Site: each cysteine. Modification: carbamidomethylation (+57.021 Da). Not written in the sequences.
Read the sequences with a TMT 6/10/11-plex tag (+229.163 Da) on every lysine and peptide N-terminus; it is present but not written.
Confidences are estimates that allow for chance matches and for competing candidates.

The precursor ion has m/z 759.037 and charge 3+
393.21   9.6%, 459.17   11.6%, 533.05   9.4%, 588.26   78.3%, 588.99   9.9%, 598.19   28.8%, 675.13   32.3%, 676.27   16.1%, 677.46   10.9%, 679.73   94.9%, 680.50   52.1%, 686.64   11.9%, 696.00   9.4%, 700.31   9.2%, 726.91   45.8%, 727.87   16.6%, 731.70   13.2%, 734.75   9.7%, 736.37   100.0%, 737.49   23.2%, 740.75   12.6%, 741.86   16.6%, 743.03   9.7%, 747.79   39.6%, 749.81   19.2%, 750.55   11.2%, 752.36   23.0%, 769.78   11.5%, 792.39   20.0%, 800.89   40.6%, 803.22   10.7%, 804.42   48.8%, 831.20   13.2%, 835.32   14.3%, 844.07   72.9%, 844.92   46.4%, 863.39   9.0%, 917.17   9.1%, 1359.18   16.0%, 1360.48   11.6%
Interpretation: VADYCENNYIQ[+0.9840]SPDK
Match confidence: high
PTMs: deamidation on Q11
Elemental formula: C93[13C]8H153N21[15N]2O34S
Monoisotopic mass: 2274.0880 Da
Bond coverage: 4 of 14
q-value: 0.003
Measured neutral mass: 2274.089 Da
Peaks accounted for: 459.17 y6++; 588.26 y3; 598.19 b8++ or y8++; 675.13 y4; 676.27 y4 13C; 679.73 b9++; 736.37 b10++; 800.89 b11++; 804.42 y5; 835.32 b12-H2O++; 844.07 b12++

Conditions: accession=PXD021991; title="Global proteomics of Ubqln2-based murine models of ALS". The study's record names Homo sapiens and Mus musculus. Experimental condition: material: hippocampus; tmt channels: Ubqln2 knockout and wild type littermates mixed; method: TMT10-plex SPS-MS3, Orbitrap Fusion; fraction: 12. Protein digestion was performed with trypsin. Ions fragmented via CID. Low-resolution MS/MS; allow 0.5 m/z on fragment masses.